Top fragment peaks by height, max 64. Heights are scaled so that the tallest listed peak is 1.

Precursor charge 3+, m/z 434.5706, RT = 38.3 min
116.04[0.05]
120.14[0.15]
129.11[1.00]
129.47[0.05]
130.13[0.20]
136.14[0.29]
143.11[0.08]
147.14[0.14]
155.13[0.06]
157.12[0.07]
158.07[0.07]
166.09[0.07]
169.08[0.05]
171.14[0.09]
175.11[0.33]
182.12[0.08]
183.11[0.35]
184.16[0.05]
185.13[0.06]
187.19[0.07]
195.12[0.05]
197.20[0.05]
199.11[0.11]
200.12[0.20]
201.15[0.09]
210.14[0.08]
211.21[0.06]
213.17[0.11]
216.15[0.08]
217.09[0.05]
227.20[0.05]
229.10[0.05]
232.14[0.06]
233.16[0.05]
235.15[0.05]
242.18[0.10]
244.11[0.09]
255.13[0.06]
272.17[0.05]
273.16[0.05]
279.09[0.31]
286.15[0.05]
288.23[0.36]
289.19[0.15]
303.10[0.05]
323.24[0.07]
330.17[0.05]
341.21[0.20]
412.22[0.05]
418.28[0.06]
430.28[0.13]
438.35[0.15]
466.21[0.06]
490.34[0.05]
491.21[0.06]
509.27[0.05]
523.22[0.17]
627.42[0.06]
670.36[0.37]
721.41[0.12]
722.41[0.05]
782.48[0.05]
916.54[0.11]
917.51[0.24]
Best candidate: LGSKPLTDSDIR (very high)
Formula: C55H96N16O20
Mass error: -6.7 ppm
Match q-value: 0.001
Organism: Prymnesium parvum
Stretches of unproven order: L1-G2, L6-D8, S9-D10
What each peak is: y2 288.23 | y1 175.11 | y9^2 523.22 | y8 916.54 | b5^2 242.18 | b2 171.14 | a2 143.11 | y1-H2O 157.12 | y4 490.34

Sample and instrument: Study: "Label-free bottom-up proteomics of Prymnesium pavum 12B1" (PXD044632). The sample comes from Prymnesium parvum. Recorded for this sample: strain: 12B1; material: lyophilized cell pellet; extract: tryptic peptides (urea/SDS lysate). The proteins underwent trypsin digestion. Acquisition details: instrument Orbitrap Fusion, fragmentation HCD. Low-resolution MS/MS; allow 0.5 m/z on fragment masses.